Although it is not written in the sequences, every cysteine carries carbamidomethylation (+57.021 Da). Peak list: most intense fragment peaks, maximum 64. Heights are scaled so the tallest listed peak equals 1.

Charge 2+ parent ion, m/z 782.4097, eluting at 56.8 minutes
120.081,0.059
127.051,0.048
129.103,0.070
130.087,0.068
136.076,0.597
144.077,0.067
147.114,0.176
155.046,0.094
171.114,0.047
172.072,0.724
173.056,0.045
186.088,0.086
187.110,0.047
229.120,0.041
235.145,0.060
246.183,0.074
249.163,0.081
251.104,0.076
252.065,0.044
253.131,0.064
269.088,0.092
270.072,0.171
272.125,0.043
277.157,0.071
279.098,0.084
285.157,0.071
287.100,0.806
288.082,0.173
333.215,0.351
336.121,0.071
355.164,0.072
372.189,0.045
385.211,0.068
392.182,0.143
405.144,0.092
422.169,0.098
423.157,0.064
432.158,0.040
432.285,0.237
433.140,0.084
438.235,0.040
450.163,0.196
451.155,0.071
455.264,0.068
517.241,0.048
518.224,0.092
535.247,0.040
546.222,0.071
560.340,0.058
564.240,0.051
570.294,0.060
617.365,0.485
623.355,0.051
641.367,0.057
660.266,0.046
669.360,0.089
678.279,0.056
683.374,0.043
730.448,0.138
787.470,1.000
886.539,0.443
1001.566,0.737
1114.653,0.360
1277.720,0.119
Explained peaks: 147.114 y1 +K, 246.183 y2 +V, 333.215 y3 +S, 432.285 y4 +V, 560.340 y5 +Q, 617.365 y6 +G, 730.448 y7 +I, 787.470 y8 +G, 886.539 y9 +V, 1001.566 y10 +D, 1114.653 y11 +L, 1277.720 y12 +Y, 172.072 b2 +NG, 287.100 b3 +D, 450.163 b4 +Y, 678.279 b6 +LD, 129.103 y1-H2O, 130.087 y1-NH3, 155.046 b2-NH3, 269.088 b3-H2O, 270.072 b3-NH3, 432.158 b4-H2O, 433.140 b4-NH3, 546.222 b5-NH3, 660.266 b6-H2O, 144.077 a2, 422.169 a4, 171.114 internal-GI, 173.056 internal-GD, 186.088 internal-GQ, 187.110 internal-VS, 229.120 internal-LD, 249.163 internal-YL-CO, 251.104 internal-DY-CO, 272.125 internal-DVG, 277.157 internal-YL, 279.098 internal-DY, 285.157 internal-GQV, 336.121 internal-GDY, 372.189 internal-GQVS, 385.211 internal-LDVG, 392.182 internal-DYL, 136.076 immonium Y
Sequence: NGDYLDVGIGQVSVK
Posterior probability: 99%
Next best: nothing close
Calculated mass: 1562.7940 Da
Share of listed intensity explained: 86%
Cleavages seen: 13 of 14
From protein: Triacylglycerol hydrolase DDHD2 (DDHD2, O94830)
Location: 477-491
Taxon: Homo sapiens
Measured neutral mass: 1562.805 Da

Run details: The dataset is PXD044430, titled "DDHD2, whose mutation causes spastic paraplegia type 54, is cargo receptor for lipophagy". The sample was taken from Homo sapiens. 293T cells transfected with FLAG-DDHD2, treated 24 h with oleic acid, lysed in NP-40; anti-FLAG immunoprecipitation, FLAG peptide elution; LC-MS/MS on Orbitrap Fusion Lumos. Sample details: strain: 293T; material: cell lysate; genotype: FLAG-DDHD2 overexpression; treatment: oleic acid; extract: anti-FLAG immunoprecipitation. Digestion protease: trypsin. MS instrument: Orbitrap Fusion Lumos | fragmentation: HCD.